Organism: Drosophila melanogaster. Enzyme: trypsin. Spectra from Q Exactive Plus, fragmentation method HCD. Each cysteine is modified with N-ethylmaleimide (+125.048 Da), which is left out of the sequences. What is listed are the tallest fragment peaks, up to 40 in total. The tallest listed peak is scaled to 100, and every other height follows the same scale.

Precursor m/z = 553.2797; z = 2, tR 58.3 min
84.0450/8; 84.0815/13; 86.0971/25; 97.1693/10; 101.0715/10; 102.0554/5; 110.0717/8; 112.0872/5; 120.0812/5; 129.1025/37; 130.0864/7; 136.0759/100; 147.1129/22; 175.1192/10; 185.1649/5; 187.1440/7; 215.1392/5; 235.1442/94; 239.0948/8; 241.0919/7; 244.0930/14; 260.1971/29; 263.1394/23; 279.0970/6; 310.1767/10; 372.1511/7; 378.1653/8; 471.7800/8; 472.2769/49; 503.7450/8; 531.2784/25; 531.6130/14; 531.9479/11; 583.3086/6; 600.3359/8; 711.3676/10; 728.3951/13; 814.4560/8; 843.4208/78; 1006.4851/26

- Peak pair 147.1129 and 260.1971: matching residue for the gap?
  The gap equals 113.0842 and corresponds to leucine or isoleucine (L/I), which has a residue mass of 113.0841.

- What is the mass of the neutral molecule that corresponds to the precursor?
  1104.545 Da, where the mass equals 2 times (m/z − 1.00728).

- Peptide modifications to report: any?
  None to report.

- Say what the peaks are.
  147.1129 is y1; 260.1971 is y2; 472.2769 is y4; 600.3359 is y5; 728.3951 is y6; 843.4208 is y7; 1006.4851 is y8; 503.7450 is y8(2+); 263.1394 is b2; 378.1653 is b3; 129.1025 is y1-18; 130.0864 is y1-17; 583.3086 is y5-17; 711.3676 is y6-17; 235.1442 is a2; 244.0930 is internal-DQ; 279.0970 is internal-YD; 372.1511 is internal-DQQ; 84.0450 is imm. Q-17; 84.0815 is imm. K-17; 86.0971 is imm. L/I; 101.0715 is imm. Q; 136.0759 is imm. Y

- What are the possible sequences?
  VYDQQPDLK
Assignment confidence: confident, 99%

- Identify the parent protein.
  Nuclear pore complex protein Nup205 (Nup205, Q8IQV9), residues 1698 to 1706 (other genes whose proteins hold it: 1).

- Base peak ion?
  The m/z 136.0759 peak is imm. Y, meaning the immonium ion of tyrosine.

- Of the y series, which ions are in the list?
  y1, y2, y4, y5, y6, y7 and y8.

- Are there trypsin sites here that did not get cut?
  No, none.